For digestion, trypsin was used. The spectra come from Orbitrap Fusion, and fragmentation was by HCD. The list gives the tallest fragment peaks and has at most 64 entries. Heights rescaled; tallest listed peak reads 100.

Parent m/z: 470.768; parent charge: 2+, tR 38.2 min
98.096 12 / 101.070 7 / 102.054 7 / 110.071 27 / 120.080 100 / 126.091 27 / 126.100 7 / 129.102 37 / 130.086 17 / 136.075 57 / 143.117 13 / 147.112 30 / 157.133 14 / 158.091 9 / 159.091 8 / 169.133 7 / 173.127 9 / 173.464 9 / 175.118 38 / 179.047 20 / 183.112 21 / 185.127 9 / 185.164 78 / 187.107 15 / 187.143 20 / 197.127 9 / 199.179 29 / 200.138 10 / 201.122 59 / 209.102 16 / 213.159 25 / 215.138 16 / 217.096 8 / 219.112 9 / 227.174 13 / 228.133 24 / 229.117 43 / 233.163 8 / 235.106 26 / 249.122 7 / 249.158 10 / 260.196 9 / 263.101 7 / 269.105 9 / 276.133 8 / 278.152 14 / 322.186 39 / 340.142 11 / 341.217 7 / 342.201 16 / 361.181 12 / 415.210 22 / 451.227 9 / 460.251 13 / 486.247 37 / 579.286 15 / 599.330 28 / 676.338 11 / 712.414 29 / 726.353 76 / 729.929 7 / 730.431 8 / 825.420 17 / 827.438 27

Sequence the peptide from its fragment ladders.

The precursor ion (m/z 470.768, charge 2+) has a neutral mass of 939.521 Da.

From a start of water plus a proton (19.018), the y ions read from the C-terminal end:
y1 147.112: +128.094 = K
y2 278.152: +131.040 = M
y3 415.210: +137.058 = H
y4 486.247: +71.037 = A
y5 599.330: +113.083 = L/I
y6 712.414: +113.084 = L/I
y7 827.438: +115.024 = D
Subtract the last y ion from the whole peptide (MH+): 113.09 = L/I

b series, read from the N-terminus, starting from a proton (1.007):
b2 229.117: +228.110 = tentatively D + L/I, or E + V, or M + P, order unknown
b3 342.201: +113.084 = L/I

The matched peptide is LDLIAHMK, calculated mass 939.521 Da. Note that the steps do not separate L from I.

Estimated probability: 99%
Assigned peaks: 110.07 -> immonium H, 129.10 -> y1-H2O, 130.09 -> y1-NH3, 147.11 -> y1, 201.12 -> a2, 229.12 -> b2, 278.15 -> y2, 322.19 -> int(IAH), 340.14 -> int(AHM), 342.20 -> b3, 415.21 -> y3, 486.25 -> y4, 599.33 -> y5, 712.41 -> y6, 827.44 -> y7